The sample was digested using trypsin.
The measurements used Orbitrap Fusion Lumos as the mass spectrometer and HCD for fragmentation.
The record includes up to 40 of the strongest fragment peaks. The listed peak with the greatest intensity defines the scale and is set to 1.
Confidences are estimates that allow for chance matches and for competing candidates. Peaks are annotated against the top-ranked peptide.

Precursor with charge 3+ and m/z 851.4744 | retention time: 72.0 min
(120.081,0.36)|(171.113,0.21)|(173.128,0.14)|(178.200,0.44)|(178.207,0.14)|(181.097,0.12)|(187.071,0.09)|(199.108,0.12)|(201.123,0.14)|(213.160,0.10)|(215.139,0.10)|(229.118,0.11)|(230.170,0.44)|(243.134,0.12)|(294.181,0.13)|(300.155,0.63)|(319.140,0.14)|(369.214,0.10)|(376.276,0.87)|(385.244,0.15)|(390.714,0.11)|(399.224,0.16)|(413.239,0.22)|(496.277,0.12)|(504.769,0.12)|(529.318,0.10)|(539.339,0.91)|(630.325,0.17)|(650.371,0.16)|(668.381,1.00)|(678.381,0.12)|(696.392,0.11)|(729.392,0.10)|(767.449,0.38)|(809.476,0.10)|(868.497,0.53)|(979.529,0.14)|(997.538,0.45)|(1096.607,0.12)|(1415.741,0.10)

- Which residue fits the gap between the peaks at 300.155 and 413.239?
  A difference of 113.084 is observed; it matches leucine or isoleucine (L/I), residue mass 113.084.

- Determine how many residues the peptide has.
  Residue count: 21.

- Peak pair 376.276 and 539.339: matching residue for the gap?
  The peaks are 163.063 apart, matching tyrosine (Y) with residue mass 163.063.

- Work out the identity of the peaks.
  m/z 376.276: y1
m/z 539.339: y2
m/z 668.381: y3
m/z 767.449: y4
m/z 868.497: y5
m/z 997.538: y6
m/z 1096.607: y7
m/z 171.113: b2
m/z 300.155: b3
m/z 413.239: b4
m/z 650.371: y3-H2O
m/z 979.529: y6-H2O
m/z 696.392: b7-H2O
m/z 809.476: b8-H2O
m/z 385.244: a4
m/z 173.128: int. VT-CO
m/z 181.097: int. PT-H2O
m/z 187.071: int. GE
m/z 199.108: int. PT
m/z 201.123: int. VT
m/z 213.160: int. IV
m/z 215.139: int. TI
m/z 229.118: int. VE
m/z 243.134: int. EI
m/z 319.140: int. GFN
m/z 369.214: int. PTIG
m/z 399.224: int. GEIV
m/z 630.325: int. PTIGFN
m/z 120.081: Imm-F
m/z 230.170: tag ion

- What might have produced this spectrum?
  LGEIVTTIPTIGFNVETVEYK(+229.16)
Reliability: 99%
Not ruled out: n/a

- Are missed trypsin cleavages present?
  Zero missed sites.

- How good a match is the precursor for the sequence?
  That is an error of +1.0 ppm, since the calculated m/z is 851.4735.

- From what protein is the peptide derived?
  ADP-ribosylation factor 1 (Arf1, P84078), residues 39 to 59 (shared; other genes: 4).